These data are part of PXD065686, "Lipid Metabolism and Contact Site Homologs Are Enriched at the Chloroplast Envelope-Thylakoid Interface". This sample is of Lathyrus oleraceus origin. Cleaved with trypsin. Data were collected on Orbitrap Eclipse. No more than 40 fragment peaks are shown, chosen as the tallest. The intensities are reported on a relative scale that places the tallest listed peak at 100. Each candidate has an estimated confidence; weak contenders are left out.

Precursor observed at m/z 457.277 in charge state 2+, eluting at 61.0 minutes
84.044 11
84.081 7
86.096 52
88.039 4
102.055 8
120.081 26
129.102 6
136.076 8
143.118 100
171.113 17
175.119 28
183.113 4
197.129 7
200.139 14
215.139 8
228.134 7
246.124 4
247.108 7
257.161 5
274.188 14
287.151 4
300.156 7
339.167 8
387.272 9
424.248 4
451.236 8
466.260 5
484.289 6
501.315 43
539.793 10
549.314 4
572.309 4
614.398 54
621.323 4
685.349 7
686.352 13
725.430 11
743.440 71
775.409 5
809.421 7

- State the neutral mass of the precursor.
  First m/z − 1.00728, then × 2: 912.539 Da.

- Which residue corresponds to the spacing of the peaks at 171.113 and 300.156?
  The spacing of 129.043 matches glutamate (E), whose residue mass is 129.043.

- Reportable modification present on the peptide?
  Negative.

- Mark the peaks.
  y1 at 175.119, y2 at 274.188, y3 at 387.272, y4 at 501.315, y5 at 614.398, y6 at 743.440, b2 at 171.113, b3 at 300.156, y2-NH3 at 257.161, y4-NH3 at 484.289, y6-H2O at 725.430, a2 at 143.118, internal LN-CO at 200.139, internal LN at 228.134, imm(E-H2O) at 84.044, imm(L/I) at 86.096, imm(E) at 102.055

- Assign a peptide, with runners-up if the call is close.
  1) GLELNIVR, probability 99%